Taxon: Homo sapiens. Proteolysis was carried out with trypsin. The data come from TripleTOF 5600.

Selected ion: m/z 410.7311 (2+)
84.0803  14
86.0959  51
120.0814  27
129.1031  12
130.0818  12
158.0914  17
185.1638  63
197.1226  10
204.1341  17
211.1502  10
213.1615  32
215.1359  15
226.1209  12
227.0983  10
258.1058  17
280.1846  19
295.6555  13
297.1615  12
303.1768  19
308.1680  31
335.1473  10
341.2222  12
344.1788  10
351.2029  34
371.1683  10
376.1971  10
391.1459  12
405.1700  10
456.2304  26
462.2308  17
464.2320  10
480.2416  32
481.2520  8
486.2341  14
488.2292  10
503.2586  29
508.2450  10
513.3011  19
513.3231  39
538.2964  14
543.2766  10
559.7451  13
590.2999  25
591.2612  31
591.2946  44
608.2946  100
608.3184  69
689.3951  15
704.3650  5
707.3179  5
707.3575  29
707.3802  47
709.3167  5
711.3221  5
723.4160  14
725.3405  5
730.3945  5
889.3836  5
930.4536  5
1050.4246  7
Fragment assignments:
mz,ion
608.29,y5
185.16,a2
86.10,imm L/I
707.38,y6
351.20,y3
480.24,y4
213.16,b2
120.08,imm F
590.30,y5-18
204.13,y2
462.23,y4-18
84.08,imm K-17
295.66,y5-18(2+)
341.22,b3
129.10,y1-18
Rank 1: IVQEFGK - confident
Modified residues: none
Molecular formula: C38H61N9O11
Calculated monoisotopic mass: 819.4491 Da
Bonds covered: 5 of 6
From protein: STAM-binding protein (STAMBP, O95630)
Protein positions: 181-187
Protein's organism: Homo sapiens
Residues whose order the peaks leave open: G6-K7